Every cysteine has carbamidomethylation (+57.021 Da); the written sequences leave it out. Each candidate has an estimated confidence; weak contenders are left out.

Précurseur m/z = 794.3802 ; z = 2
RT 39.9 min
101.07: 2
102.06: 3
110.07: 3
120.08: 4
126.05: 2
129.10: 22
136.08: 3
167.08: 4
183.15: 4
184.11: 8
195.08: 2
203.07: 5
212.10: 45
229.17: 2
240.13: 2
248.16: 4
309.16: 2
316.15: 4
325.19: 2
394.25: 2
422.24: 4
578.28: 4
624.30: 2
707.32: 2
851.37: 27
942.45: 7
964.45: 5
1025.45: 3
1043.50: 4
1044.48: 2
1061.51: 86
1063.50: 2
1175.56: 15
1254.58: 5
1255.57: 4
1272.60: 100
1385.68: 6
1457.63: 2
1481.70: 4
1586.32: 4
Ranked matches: {"SDIPNPIGSENSEKT": "firm, 99%"}
Elemental formula: C65H106N18O28
Calculated mass: 1586.7424 Da
Matched intensity: 82%
Backbone bonds with an ion: 9 of 14
Taxon: Bos taurus
Precursor neutral mass: 1586.746 Da
Residues whose order the peaks leave open: S1-D2, G8-S9, N11-E13, K14-T15
Marked peaks: y1-H2O+ 102.06, internal PN-CO 184.11, b2+ 203.07, internal PN 212.10, y2+ 248.16, internal PNP 309.16, b3+ 316.15, internal IPN 325.19, internal IPNP 422.24, y5+ 578.28, b6+ 624.30, y6+ 707.32, y8+ 851.37, y9+ 964.45, y10-H2O+ 1043.50, y10-NH3+ 1044.48, y10+ 1061.51, y11+ 1175.56, y12-H2O+ 1254.58, y12-NH3+ 1255.57, y12+ 1272.60, y13+ 1385.68

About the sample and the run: The biological material was derived from Mus musculus. Sample conditions: extract: 80% acetonitrile supernatant, HLB solid phase extraction, reduced and alkylated peptides. Which protease was used? None; the peptides were measured undigested. Instrument used: Q Exactive.